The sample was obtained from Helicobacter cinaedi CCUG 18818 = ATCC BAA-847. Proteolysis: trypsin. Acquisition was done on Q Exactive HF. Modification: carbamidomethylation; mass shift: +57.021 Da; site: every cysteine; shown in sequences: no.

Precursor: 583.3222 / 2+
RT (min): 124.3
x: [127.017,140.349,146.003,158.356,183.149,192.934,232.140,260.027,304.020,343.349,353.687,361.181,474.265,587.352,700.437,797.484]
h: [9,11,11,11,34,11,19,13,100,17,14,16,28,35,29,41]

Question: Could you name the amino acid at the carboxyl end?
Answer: Residue: arginine (R).

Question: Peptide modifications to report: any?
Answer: Yes, it has cyclisation to pyroglutamate on the N-terminus.

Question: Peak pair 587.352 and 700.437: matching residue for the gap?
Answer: Peak-to-peak difference 113.085; matches leucine or isoleucine (L/I), residue mass 113.084.

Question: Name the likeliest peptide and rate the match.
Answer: {"[Gln->pyro-Glu]-QWAPLLLEGR": 0.99}

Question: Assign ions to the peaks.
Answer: 797.484 = y7; 587.352 = y5; 700.437 = y6; 474.265 = y4; 232.140 = y2; 361.181 = y3

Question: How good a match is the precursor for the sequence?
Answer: That is an error of +0.6 ppm, since the calculated m/z is 583.3218.

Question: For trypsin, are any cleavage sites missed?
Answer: Zero missed sites.